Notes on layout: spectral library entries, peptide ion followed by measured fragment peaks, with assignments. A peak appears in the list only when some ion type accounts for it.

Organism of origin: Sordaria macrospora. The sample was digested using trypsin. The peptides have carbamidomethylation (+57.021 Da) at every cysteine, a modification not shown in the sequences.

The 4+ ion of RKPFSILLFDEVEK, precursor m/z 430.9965
129.10 15 y1-H2O
130.09 13 y1-NH3
147.11 21 y1
173.13 14 int SI-CO
183.11 7 int SI-H2O
199.18 8 int IL-CO
201.12 15 int SI
211.11 4 int EV-H2O
217.08 8 int DE-CO
217.13 3 int PF-CO
227.18 5 int IL
229.12 6 int EV
235.11 7 int FS
245.08 28 int DE
245.13 4 int PF
258.15 39 y2-H2O
263.10 17 int FD
276.16 30 y2
285.20 6 b2
344.15 11 int DEV
375.22 28 y3
383.69 4 y6^2
392.14 11 int FDE
486.26 17 y4-H2O
501.33 7 a4
504.27 28 y4
529.32 10 b4
598.35 5 b5-H2O
601.28 4 y5-H2O
616.36 5 b5
619.29 92 y5
701.45 55 a6
711.43 52 b6-H2O
729.44 92 b6
748.35 5 y6-H2O
766.36 53 y6
814.53 100 a7
824.51 30 b7-H2O
842.52 87 b7
955.60 10 b8
Assignment confidence: 0.99

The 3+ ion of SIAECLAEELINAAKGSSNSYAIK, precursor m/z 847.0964
185.13 4 int IA
201.09 18 int AE
201.12 46 b2
246.13 9 int CL-CO
260.20 8 y2
272.16 17 b3
274.12 4 int CL
290.08 5 int EC
330.13 5 int AEE
361.12 18 int AEC
383.19 7 b4-H2O
401.20 9 b4
655.83 4 y13^2
869.44 16 y8
926.46 44 y9
990.02 11 y19^2
1054.54 22 y10
1070.04 10 y20^2
1125.59 17 y11
1134.57 9 y21^2
1170.06 10 y22^2
1196.61 13 y12
1310.68 26 y13
1423.75 12 y14
1536.83 9 y15
1794.92 40 y17
1865.96 100 y18
Assignment confidence: 0.99

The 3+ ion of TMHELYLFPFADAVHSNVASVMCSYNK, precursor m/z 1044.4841
239.11 11 int HE-CO
249.16 11 int LY-CO
261.16 19 y2
267.11 56 int HE
277.15 13 int LY
316.16 9 int PFA
362.18 15 int HEL-H2O
370.15 85 b3
380.19 12 int HEL
424.22 10 y3
431.19 41 int PFAD
471.20 13 a4
499.20 100 b4
511.25 26 y4
612.28 79 b5
671.28 18 y5
748.83 12 y13^2
775.34 92 b6
802.31 21 y6
888.42 82 b7
901.40 17 y7
988.43 23 y8
1035.49 94 b8
1038.49 12 p-H2O^3
1048.96 14 y19^2
1059.45 29 y9
1122.50 27 y20^2
1272.56 26 y11
1359.58 77 y12
1496.63 96 y13
2096.90 22 y19
Assignment confidence: 0.99